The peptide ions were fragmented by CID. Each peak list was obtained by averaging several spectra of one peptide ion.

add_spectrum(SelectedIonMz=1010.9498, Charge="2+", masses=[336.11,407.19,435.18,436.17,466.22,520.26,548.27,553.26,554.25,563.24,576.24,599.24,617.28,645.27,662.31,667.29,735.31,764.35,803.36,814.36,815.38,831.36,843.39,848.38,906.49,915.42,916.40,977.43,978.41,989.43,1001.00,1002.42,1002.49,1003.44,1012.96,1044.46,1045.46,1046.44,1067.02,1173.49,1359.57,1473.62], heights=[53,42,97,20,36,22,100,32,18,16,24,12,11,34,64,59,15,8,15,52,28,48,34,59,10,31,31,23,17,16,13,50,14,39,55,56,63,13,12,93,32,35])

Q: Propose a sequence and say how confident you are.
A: {"GYDVINWEETFNSFGDK": "confident"}

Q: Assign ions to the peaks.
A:
336.11 b3
407.19 a4
435.18 b4
466.22 y4
520.26 a5
548.27 b5
553.26 y5
554.25 y5 13C
645.27 b6-NH3
662.31 b6
667.29 y6
814.36 y7
815.38 y7 13C
831.36 b7-NH3
843.39 y14^2+
848.38 b7
915.42 y8
977.43 b8
978.41 b8 13C
1002.42 prec-NH3^2+
1044.46 y9
1045.46 y9 13C
1046.44 y9 13C2
1173.49 y10
1359.57 y11
1473.62 y12